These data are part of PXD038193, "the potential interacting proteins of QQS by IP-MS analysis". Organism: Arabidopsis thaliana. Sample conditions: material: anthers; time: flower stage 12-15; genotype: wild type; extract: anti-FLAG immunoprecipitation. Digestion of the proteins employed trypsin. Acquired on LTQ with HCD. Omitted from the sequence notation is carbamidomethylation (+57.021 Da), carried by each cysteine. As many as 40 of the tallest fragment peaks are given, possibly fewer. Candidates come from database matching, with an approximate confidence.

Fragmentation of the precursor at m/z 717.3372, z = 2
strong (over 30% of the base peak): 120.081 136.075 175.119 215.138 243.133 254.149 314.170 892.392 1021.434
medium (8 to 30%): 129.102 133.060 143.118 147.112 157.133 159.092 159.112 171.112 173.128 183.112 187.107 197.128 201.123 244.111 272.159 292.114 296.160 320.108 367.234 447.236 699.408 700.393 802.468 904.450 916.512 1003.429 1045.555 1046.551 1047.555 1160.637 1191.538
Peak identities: 147.11 is y1 +K, 447.24 is y3 +NW, 892.39 is y7, 1021.43 is y8 +E, 1191.54 is y10 +AV, 243.13 is b2 +EI, 314.17 is b3 +A, 129.10 is y1-H2O, 1003.43 is y8-H2O, 296.16 is b3-H2O, 215.14 is a2, 159.09 is immonium W
Peptide candidates:
  EIAVEGSWDNWK 99%
Mods: none | Elemental formula: C65H92N16O21 | Theoretical neutral mass: 1432.6623 Da | Precursor error: -1.7 ppm | Explained intensity: 40% | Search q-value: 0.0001